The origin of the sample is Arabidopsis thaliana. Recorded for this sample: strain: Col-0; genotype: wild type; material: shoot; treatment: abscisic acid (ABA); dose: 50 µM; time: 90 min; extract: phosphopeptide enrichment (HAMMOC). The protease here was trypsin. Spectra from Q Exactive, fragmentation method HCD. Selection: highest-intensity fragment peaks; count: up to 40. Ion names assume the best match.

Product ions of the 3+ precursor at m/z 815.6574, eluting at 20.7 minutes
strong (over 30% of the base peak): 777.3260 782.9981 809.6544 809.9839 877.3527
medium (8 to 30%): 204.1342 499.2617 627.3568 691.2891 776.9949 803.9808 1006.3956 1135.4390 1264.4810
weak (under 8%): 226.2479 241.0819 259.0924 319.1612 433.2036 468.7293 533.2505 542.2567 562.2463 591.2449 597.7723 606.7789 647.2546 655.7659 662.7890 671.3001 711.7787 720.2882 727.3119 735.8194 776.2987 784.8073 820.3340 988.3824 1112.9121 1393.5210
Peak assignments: parent-NH3+++ (809.9839), parent-H3PO4+++ (782.9981), y8 (877.3527), parent-H2O+++ (809.6544), b6-NH3 (777.3260), y9 (1006.3956), y2 (204.1342), y10 (1135.4390), b5 (627.3568), y11 (1264.4810), y6 (691.2891), b4 (499.2617), y4 (433.2036), y7 (820.3340), y5 (562.2463), b9-H3PO4++ (542.2567), b11-H3PO4++ (671.3001), b11++ (720.2882), y12 (1393.5210), b10-H3PO4++ (606.7789), y3 (319.1612), b12-H3PO4++ (735.8194), internal EE (259.0924), b12-NH3++ (776.2987), internal EE-H2O (241.0819), b12++ (784.8073), b9++ (591.2449), b10++ (655.7659), b11-NH3++ (711.7787), y9-H2O (988.3824), b10-NH3++ (647.2546), b18-NH3++ (1112.9121)
Shortlist:
  QRVDKS(ph)EEEEEEGEEENDGK (0.99)
Theoretical neutral mass: 2443.9500 Da
Mass error: +0.1 ppm
Precursor neutral mass: 2443.950 Da
Order not fixed by the main ion series: Q1-D4, S6-E8, G19-K20